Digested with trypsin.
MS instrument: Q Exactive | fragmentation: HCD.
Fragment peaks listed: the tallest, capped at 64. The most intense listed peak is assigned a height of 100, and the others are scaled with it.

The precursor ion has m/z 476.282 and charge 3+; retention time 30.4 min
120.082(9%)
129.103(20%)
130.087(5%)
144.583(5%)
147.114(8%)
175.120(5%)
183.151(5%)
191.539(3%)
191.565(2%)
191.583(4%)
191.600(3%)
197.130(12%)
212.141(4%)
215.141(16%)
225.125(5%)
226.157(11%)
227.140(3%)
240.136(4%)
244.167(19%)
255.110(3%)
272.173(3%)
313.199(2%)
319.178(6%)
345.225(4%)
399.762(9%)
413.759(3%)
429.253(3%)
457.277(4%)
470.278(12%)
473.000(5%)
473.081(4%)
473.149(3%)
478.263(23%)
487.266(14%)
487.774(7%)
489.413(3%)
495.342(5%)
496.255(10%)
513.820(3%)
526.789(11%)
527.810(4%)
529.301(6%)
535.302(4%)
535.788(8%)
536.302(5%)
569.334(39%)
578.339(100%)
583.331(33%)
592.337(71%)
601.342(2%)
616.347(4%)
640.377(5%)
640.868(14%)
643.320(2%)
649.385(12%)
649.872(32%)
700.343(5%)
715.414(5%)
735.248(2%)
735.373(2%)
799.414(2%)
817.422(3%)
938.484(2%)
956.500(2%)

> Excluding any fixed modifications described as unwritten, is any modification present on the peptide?
No modification to report.

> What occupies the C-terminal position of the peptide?
Lysine, symbol K.

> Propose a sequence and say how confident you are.
ELDRFGVRPLPK
Chance of being right: 99%
Lower-ranked matches: none

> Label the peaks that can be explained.
120.082 = imm(F) | 129.103 = y1-H2O | 130.087 = y1-NH3 | 147.114 = y1 | 215.141 = a2 | 225.125 = b2-H2O | 226.157 = y2-H2O | 227.140 = y2-NH3 | 244.167 = y2 | 313.199 = int. GVR | 457.277 = y8++ | 470.278 = p-H2O+++ | 478.263 = b8-H2O++ | 487.266 = b8++ | 496.255 = b4-H2O | 526.789 = b9-H2O++ | 535.788 = b9++ | 583.331 = b10-H2O++ | 592.337 = b10++ | 640.377 = y11-H2O++ | 640.868 = b11++ | 643.320 = b5-H2O | 649.385 = y11++ | 700.343 = b6-H2O | 799.414 = b7-H2O | 817.422 = b7 | 956.500 = b8-NH3